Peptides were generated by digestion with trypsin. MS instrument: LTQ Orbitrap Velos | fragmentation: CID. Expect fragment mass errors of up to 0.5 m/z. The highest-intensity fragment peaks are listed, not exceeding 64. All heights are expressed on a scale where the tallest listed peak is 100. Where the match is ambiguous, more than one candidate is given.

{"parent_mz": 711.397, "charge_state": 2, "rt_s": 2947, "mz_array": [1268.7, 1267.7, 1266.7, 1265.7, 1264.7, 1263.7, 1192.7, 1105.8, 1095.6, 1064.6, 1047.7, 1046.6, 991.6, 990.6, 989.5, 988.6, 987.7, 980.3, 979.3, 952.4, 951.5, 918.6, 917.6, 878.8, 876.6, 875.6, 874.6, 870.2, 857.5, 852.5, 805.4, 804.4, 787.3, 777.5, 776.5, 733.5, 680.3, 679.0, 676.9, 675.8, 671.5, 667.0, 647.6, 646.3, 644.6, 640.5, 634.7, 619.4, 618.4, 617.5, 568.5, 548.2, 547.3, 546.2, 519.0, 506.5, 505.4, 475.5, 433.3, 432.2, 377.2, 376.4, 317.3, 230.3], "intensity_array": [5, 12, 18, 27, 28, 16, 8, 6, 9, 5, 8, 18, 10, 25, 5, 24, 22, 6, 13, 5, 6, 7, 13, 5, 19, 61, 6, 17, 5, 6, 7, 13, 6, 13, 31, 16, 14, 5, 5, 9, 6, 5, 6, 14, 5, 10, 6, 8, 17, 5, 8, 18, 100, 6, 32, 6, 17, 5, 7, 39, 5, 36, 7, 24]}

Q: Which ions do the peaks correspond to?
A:
- 376.4: y1 +K(tmt)
- 505.4: y2 +E
- 618.4: y3 +L
- 776.5: y5 +SA
- 875.6: y6 +V
- 990.6: y7 +D
- 1105.8: y8 +D
- 317.3: b1 +(tmt)-S
- 432.2: b2 +D
- 547.3: b3 +D
- 646.3: b4 +V
- 733.5: b5 +S
- 804.4: b6 +A
- 917.6: b7 +L
- 1046.6: b8 +E
- 671.5: y4-18
- 857.5: y6-18
- 377.2: y1+i
- 433.3: b2+i
- 506.5: y2+i
- 548.2: b3+i
- 619.4: y3+i
- 777.5: y5+i
- 805.4: b6+i
- 876.6: y6+i
- 918.6: b7+i
- 991.6: y7+i
- 1047.7: b8+i

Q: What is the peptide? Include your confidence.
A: (tmt)-SDDVSALEK(tmt) - high

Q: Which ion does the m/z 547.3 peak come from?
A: At m/z 547.3: b3, corresponding to the first 3 residues (SDD), charge 1+.

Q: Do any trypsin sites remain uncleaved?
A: Missed cleavages: none.

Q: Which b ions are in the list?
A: b1, b2, b3, b4, b5, b6, b7 and b8.

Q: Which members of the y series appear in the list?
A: y1, y2, y3, y5, y6, y7 and y8.